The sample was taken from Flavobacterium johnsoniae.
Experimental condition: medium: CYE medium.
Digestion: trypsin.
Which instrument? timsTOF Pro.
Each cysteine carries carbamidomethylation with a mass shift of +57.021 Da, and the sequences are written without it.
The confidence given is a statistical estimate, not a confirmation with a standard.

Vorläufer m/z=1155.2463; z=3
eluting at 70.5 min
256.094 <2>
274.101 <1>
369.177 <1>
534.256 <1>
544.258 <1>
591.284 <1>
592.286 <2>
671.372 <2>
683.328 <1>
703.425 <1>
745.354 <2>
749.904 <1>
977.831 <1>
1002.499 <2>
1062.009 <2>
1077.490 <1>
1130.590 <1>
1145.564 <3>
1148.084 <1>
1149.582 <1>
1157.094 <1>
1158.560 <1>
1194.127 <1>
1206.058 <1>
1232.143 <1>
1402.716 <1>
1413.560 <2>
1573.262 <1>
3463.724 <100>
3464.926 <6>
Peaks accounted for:
256.094,b3-H2O+
274.101,b3+
369.177,b4-H2O+
534.256,b5+
591.284,y5+
671.372,y12++
745.354,b7-H2O+
1062.009,b20++
1077.490,b10+
1149.582,prec-NH3+++
1194.127,y22++
3463.724,prec+
Likeliest peptide: TN[Deamidated]GIFQTQADIDNYKNAAGVVIQPNAKPGDFR
How sure: 55%
Runners-up: something else (prob. 45%)